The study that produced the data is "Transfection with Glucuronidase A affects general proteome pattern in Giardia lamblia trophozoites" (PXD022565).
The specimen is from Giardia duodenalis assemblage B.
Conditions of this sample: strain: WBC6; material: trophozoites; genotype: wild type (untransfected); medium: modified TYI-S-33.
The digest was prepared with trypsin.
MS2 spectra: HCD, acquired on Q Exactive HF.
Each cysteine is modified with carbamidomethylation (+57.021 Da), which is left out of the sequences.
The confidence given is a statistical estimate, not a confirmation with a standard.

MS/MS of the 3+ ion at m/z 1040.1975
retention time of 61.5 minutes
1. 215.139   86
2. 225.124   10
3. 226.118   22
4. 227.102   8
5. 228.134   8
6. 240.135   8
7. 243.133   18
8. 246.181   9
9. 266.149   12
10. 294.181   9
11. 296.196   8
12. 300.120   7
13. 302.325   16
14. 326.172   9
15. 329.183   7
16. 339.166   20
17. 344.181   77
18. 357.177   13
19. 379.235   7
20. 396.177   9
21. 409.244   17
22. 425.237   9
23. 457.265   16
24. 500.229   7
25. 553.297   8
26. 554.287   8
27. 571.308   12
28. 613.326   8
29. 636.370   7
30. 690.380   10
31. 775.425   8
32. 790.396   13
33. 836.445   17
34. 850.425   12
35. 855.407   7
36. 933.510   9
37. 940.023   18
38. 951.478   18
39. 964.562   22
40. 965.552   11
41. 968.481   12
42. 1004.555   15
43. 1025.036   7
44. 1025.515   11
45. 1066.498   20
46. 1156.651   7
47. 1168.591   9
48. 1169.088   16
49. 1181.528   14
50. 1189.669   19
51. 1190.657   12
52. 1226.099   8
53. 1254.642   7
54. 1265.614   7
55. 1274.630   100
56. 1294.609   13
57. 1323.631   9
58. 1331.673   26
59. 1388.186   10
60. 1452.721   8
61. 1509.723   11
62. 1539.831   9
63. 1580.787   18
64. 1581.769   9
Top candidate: TLELNPDSSIIQNLASKLDDDAENLYVK (0.99)
Formula: C135H220N34O50
Calculated mass: 3117.5718 Da
Intensity explained: 66%
Bonds covered: 18 of 27
From protein: Heat shock protein HSP 90-alpha (QR46_2446, A0A132NU17)
Position in protein: 288-315
Protein's organism: Giardia duodenalis
Neutral mass: 3117.571 Da
Residues whose order the peaks leave open: T1-L2, S8-I10, Q12-L14, S16-K17, A22-E23, N24-L25, V27-K28
Ions assigned:
215.14 b2
225.12 int. LE-H2O
228.13 int. LN
243.13 int. LE
246.18 y2
300.12 int. PDS
326.17 b3-H2O
339.17 int. ELN-H2O
344.18 b3
357.18 int. ELN
409.24 y3
457.27 b4
553.30 b5-H2O
554.29 b5-NH3
571.31 b5
636.37 y5
836.45 y7
951.48 y8
968.48 y17++
1025.04 y18++
1066.50 y9
1168.59 y21++
1169.09 b22-NH3++
1181.53 y10
1226.10 y22++
1265.61 y23-H2O++
1274.63 y23++
1294.61 y11
1331.67 y24++
1388.19 y25++
1452.72 y26++
1509.72 y13
1580.79 y14